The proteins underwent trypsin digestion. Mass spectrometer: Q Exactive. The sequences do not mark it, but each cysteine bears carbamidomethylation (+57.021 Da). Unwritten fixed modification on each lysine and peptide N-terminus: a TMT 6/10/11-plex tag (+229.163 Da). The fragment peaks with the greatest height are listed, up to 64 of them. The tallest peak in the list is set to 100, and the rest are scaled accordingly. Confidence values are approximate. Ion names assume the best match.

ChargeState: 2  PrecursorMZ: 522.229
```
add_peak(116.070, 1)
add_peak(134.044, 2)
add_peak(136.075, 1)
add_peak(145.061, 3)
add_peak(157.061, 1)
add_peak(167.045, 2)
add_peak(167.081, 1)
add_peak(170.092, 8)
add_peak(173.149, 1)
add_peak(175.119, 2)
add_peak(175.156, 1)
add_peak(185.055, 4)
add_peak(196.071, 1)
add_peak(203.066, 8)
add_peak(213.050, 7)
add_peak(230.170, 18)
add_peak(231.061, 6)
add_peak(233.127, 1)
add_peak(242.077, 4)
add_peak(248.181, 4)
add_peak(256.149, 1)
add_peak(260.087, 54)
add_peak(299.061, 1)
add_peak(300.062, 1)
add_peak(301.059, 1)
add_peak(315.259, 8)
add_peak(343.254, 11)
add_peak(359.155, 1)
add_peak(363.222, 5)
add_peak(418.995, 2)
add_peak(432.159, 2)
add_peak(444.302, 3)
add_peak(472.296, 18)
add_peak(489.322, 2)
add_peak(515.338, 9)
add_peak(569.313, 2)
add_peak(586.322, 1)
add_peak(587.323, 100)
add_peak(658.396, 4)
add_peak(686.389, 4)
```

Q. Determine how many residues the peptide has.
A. The peptide has 7 residues.

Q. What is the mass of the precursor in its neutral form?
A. The neutral mass is 1042.443 Da, from (m/z − 1.00728) × 2.

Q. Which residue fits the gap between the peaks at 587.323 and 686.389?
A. The residue mass of valine (V) is 99.068, which matches the gap of 99.066.

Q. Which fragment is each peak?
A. 134.044 y(1), 343.254 b(1), 472.296 b(2), 587.323 b(3), 686.389 b(4), 203.066 y(2)-98, 260.087 y(3)-98, 359.155 y(4)-98, 569.313 b(3)-18, 315.259 a(1), 444.302 a(2), 658.396 a(4), 230.170 whole tag

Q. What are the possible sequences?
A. IEDVGS[Phospho]D
ID confidence: 0.99

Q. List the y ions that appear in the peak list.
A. y1.